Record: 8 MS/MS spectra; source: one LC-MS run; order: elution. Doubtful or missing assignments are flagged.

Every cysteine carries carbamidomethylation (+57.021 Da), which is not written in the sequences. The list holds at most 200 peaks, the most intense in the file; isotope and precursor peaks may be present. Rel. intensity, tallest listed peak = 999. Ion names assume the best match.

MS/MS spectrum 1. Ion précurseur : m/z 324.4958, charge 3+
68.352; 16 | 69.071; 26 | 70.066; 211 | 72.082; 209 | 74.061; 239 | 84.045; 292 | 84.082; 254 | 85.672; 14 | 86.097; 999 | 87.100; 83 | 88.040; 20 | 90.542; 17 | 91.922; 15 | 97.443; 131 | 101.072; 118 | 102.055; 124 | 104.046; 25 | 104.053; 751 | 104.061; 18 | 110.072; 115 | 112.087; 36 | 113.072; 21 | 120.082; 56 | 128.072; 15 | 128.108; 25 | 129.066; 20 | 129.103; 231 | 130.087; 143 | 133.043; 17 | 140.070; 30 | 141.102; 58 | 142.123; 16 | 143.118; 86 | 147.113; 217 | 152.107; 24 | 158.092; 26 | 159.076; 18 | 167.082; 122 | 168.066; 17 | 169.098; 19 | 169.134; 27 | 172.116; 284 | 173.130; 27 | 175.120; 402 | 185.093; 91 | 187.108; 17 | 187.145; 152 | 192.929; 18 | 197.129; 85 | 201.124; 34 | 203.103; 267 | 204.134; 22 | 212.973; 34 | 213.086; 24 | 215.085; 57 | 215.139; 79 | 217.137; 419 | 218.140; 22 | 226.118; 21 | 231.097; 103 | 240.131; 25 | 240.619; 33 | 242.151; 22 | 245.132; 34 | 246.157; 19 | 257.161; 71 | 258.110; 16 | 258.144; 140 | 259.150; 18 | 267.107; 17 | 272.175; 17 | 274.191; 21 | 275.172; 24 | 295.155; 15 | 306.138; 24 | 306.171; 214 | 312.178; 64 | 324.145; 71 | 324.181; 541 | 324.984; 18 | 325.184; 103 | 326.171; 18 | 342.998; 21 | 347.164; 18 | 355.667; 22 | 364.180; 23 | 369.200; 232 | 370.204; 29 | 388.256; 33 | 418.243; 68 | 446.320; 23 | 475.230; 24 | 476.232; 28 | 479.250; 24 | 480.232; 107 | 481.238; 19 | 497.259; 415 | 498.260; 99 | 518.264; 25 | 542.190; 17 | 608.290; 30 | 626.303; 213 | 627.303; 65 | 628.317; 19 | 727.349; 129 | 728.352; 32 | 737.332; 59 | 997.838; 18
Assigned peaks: y(1) (175.120), y(2) (312.178), y(3) (369.200), y(4) (497.259), y(5) (626.303), y(6) (727.349), y(6)++ (364.180), b(2) (245.132), y(1)-NH3 (158.092), y(2)-NH3 (295.155), y(4)-H2O (479.250), y(4)-NH3 (480.232), y(4)-NH3++ (240.619), y(5)-H2O (608.290), y(6)-NH3++ (355.667), a(2) (217.137), internal LT-CO (187.145), internal LT-H2O (197.129), internal TE-CO (203.103), internal TE-H2O (213.086), internal LT (215.139), internal TE (231.097), internal EQ (258.110), T immonium (74.061), E-H2O immonium (84.045), L/I immonium (86.097), Q immonium (101.072), E immonium (102.055), M immonium (104.053), H immonium (110.072), R-NH3 immonium (112.087), L/I immonium M+1 (87.100), a(2) M+1 (218.140), y(3) M+1 (370.204), y(4)-NH3 M+1 (481.238), y(4) M+1 (498.260), y(5) M+1 (627.303), y(6) M+1 (728.352)
Suggested sequence: MLTEQGHR [0.99]
Precursor neutral mass: 970.466 Da

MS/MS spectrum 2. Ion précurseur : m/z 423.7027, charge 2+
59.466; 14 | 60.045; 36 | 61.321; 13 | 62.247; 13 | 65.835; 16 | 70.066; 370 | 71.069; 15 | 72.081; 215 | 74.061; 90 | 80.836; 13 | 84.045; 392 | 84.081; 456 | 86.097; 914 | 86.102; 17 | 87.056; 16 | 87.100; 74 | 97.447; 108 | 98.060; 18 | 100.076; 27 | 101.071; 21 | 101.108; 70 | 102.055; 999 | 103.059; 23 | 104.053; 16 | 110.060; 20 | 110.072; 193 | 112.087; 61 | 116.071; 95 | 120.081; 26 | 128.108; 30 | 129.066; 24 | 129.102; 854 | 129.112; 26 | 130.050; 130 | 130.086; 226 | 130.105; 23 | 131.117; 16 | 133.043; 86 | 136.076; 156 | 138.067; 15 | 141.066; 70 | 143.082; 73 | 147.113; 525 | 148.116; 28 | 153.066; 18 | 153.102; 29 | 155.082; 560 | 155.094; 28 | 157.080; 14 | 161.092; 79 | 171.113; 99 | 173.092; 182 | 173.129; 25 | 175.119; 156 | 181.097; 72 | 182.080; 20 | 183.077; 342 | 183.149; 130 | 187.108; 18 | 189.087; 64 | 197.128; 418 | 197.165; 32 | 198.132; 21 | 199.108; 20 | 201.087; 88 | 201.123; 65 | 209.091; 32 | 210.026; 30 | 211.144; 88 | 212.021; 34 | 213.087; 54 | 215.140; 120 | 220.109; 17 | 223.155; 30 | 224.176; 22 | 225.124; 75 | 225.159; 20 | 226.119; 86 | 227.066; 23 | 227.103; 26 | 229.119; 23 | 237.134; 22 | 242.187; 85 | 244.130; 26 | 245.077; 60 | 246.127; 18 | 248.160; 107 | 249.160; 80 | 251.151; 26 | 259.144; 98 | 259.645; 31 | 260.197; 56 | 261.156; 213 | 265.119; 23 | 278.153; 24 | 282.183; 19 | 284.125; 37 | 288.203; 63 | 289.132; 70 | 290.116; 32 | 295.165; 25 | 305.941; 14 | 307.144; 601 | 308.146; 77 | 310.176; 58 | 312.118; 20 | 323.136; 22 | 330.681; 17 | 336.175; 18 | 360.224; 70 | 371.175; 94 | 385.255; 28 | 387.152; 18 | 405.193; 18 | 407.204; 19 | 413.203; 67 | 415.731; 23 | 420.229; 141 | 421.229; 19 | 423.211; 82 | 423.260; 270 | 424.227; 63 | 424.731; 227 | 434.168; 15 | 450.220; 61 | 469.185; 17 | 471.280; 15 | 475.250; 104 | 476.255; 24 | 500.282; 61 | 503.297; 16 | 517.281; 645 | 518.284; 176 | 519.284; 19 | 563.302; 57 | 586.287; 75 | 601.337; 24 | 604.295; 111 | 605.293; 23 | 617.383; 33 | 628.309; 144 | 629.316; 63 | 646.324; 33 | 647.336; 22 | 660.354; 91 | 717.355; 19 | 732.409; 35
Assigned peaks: y(1) (147.113), y(2) (307.144), y(3) (420.229), y(4) (517.281), y(4)++ (259.144), y(5) (646.324), y(6) (717.355), b(2) (201.087), y(1)-H2O (129.102), y(1)-NH3 (130.086), y(2)-H2O (289.132), y(2)-NH3 (290.116), y(5)-H2O (628.309), b(2)-H2O (183.077), b(3)-H2O (312.118), a(1) (102.055), a(2) (173.092), internal PL-CO (183.149), internal EP-CO (199.108), internal EP-H2O (209.091), internal PL (211.144), internal EP (227.103), internal PLC (371.175), P immonium (70.066), E-H2O immonium (84.045), K-NH3 immonium (84.081), L/I immonium (86.097), K immonium (101.108), C(cam) immonium (133.043), P immonium M+1 (71.069), L/I immonium M+1 (87.100), a(1) M+1 (103.059), y(1) M+1 (148.116), y(4)++ M+1 (259.645), y(2) M+1 (308.146), y(3) M+1 (421.229), y(4) M+1 (518.284), y(4) M+2 (519.284), y(5)-H2O M+1 (629.316)
Suggested sequence: EAEPLCK [0.75]
Precursor neutral mass: 845.391 Da

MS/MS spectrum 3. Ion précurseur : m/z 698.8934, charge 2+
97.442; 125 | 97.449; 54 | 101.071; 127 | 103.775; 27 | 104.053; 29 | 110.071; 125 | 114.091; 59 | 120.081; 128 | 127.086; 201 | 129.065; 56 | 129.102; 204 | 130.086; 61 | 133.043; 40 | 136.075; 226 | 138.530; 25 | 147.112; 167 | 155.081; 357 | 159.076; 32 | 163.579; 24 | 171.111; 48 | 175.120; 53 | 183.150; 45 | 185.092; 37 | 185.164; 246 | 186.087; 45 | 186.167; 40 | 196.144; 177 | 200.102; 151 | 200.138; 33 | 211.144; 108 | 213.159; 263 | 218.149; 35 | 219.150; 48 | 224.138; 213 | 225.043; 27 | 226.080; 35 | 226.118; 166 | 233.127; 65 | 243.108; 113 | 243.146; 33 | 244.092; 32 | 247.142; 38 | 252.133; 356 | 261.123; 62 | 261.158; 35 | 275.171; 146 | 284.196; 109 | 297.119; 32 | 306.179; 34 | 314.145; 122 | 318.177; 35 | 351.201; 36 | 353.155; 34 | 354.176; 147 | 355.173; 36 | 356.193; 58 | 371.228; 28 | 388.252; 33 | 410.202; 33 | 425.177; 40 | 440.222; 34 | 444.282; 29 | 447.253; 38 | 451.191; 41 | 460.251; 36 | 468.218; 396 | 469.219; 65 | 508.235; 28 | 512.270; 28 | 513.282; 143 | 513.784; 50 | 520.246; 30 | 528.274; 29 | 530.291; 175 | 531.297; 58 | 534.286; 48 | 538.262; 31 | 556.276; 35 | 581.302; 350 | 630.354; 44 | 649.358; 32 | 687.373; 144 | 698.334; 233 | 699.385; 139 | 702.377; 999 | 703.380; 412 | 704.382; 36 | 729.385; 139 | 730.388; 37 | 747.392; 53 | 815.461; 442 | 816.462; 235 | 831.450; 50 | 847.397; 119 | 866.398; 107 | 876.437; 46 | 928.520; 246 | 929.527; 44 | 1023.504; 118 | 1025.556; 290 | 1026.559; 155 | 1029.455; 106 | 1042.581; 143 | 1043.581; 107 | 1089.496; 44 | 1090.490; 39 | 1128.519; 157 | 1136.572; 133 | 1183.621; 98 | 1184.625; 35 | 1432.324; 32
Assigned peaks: none made
Suggested sequence: not identified
Precursor neutral mass: 1395.772 Da

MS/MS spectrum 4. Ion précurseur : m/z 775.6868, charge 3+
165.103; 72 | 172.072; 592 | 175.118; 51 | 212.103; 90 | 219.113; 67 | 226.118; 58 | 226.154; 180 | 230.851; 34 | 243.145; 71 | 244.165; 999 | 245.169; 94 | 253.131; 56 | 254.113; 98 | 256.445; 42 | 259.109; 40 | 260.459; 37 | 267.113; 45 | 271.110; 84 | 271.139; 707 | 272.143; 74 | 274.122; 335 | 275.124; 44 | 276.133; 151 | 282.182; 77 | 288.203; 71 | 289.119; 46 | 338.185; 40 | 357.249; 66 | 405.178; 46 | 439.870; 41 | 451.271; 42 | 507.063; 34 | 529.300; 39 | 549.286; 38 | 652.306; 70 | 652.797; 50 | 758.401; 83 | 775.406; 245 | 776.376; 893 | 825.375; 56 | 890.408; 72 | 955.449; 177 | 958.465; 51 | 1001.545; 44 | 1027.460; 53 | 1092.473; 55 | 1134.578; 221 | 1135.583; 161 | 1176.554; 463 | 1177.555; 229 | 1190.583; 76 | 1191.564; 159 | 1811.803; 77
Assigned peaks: none made
Suggested sequence: no reliable match
Precursor neutral mass: 2324.039 Da

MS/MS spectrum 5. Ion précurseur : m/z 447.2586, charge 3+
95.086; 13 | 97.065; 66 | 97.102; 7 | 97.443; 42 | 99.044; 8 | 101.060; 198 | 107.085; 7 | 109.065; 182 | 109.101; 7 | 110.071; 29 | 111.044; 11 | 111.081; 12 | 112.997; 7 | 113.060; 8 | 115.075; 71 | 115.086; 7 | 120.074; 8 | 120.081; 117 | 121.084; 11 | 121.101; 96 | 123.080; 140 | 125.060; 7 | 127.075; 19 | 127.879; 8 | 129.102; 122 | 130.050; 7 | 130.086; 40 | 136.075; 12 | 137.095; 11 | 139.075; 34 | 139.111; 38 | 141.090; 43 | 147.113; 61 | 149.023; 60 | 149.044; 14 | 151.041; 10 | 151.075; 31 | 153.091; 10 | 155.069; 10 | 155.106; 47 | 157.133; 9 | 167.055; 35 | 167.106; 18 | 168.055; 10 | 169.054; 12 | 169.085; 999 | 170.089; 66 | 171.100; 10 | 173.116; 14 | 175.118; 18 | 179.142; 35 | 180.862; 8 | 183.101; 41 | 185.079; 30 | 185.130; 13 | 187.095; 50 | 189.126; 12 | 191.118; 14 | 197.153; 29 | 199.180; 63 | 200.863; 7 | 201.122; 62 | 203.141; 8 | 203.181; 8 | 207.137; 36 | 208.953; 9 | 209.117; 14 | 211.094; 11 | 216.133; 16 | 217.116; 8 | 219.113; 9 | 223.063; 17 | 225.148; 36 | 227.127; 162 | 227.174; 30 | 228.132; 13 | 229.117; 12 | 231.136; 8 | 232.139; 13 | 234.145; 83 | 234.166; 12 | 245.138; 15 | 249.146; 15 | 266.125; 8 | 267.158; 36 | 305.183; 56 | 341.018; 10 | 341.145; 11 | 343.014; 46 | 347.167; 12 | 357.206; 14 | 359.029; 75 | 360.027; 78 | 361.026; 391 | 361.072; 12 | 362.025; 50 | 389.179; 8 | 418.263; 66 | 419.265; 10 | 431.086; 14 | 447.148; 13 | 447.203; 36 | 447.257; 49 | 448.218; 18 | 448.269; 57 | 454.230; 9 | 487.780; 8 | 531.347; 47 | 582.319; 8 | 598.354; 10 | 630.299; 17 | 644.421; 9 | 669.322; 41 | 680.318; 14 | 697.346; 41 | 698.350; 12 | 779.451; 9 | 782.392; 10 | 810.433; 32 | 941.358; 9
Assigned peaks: none made
Suggested sequence: no peptide assigned
Precursor neutral mass: 1338.754 Da
Part of the spectrum fits: DLKPENLLLASK, 3+, precursor 447.60. Ions: y(1) (147.113), b(2) (229.117), y(2) (234.145), y(3) (305.183), y(4) (418.263), y(5) (531.347), b(6) (697.346), b(7) (810.433)

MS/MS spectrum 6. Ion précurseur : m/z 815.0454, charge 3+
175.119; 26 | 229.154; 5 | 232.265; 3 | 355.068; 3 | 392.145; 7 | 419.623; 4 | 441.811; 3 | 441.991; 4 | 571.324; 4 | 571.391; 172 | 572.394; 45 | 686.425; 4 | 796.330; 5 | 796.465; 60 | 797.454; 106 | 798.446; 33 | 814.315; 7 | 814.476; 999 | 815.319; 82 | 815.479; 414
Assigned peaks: none made
Suggested sequence: no reliable match
Precursor neutral mass: 2442.114 Da

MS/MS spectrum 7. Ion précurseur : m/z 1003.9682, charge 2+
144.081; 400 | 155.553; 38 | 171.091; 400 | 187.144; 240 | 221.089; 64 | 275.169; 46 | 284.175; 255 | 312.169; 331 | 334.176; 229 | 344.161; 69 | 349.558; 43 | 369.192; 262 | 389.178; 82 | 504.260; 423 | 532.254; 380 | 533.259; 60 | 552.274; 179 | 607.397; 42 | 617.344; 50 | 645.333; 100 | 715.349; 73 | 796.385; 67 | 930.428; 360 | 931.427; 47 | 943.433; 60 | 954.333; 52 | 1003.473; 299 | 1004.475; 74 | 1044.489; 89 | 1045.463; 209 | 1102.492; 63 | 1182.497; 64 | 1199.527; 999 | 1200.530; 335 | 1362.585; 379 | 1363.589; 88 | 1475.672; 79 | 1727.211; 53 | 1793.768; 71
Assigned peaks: none made
Suggested sequence: no confident match
Precursor neutral mass: 2005.922 Da

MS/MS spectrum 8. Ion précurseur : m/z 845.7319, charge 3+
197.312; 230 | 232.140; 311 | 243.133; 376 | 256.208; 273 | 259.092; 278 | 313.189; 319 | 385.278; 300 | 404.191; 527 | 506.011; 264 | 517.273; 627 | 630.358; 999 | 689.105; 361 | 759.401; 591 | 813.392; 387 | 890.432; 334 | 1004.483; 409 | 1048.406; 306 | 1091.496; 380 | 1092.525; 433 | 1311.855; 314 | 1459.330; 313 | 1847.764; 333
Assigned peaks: none made
Suggested sequence: no peptide assigned
Precursor neutral mass: 2534.174 Da

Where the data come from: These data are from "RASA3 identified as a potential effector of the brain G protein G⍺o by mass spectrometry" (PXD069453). organism=Mus musculus. Sample conditions: material: whole brain lysate immunoprecipitate; treatment: control IgG IP; extract: gel plug in-gel tryptic digest. The digestion used trypsin. The instrument in this experiment was Q Exactive Plus; ions were fragmented by HCD.